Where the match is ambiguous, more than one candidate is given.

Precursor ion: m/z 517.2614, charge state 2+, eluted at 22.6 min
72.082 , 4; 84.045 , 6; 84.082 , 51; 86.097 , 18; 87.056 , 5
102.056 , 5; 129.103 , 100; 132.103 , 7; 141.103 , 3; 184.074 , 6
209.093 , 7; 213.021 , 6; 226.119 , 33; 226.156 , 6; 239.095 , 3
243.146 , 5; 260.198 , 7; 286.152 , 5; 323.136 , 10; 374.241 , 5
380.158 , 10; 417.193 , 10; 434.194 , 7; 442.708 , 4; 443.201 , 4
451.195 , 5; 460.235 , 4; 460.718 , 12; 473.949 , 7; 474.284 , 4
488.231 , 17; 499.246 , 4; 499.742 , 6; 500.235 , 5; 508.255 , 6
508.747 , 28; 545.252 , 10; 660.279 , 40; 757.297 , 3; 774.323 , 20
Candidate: REMAGDNKL, 0.99
Formula: C41H72N14O15S; Monoisotopic mass: 1032.5022 Da; Matched intensity: 51%; Order not shown by the fragments: R1-E2
Peak labels: 84.045 imm E-H2O, 84.082 imm K-NH3, 86.097 imm L/I, 87.056 imm N, 102.056 imm E, 132.103 y1, 260.198 y2, 286.152 b2, 374.241 y3, 417.193 b3, 442.708 b8-H2O 2+, 443.201 b8-NH3 2+, 460.235 a4, 488.231 b4, 508.255 p-H2O 2+, 508.747 p-NH3 2+, 545.252 b5, 660.279 b6, 757.297 b7-NH3, 774.323 b7

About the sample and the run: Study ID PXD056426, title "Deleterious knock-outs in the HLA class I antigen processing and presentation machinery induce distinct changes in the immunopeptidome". Sample from Homo sapiens. Sample conditions: strain: HAP1; material: cultured cells; extract: HLA class I immunopeptides (W6/32 immunoprecipitation). The workflow contained no protease digestion step. Note that the data were acquired on Q Exactive HF with HCD fragmentation.